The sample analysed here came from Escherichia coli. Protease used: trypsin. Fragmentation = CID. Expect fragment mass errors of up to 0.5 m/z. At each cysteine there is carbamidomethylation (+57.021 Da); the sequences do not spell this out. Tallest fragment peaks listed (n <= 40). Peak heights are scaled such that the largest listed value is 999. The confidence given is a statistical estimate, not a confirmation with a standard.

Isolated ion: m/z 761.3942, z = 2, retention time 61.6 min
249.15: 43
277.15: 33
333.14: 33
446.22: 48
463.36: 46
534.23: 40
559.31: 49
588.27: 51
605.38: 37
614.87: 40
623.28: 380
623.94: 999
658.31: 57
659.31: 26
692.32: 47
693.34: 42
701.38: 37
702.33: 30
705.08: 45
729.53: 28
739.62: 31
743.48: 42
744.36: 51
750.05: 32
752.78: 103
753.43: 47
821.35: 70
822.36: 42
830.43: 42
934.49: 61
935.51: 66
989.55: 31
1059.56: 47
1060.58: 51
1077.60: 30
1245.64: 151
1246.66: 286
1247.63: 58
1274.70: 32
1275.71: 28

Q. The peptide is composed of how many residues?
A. 15 residues.

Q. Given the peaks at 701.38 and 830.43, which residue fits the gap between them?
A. They sit 129.05 apart, and that matches glutamate (E) (residue mass 129.04).

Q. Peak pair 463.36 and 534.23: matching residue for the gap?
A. The residue mass of alanine (A) is 71.04, which matches the gap of 70.87.

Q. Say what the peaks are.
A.
  463.36 y5
  534.23 y6
  605.38 y7
  692.32 y8
  821.35 y9
  934.49 y10
  1245.64 y13
  623.28 y13²⁺
  705.08 y14²⁺
  277.15 b2
  701.38 b6
  830.43 b7
  1059.56 b10
  446.22 y5-NH3
  249.15 a2
  822.36 y9 isotope

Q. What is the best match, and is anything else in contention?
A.
1) IYPDVIESAASATGK (confidence 99%)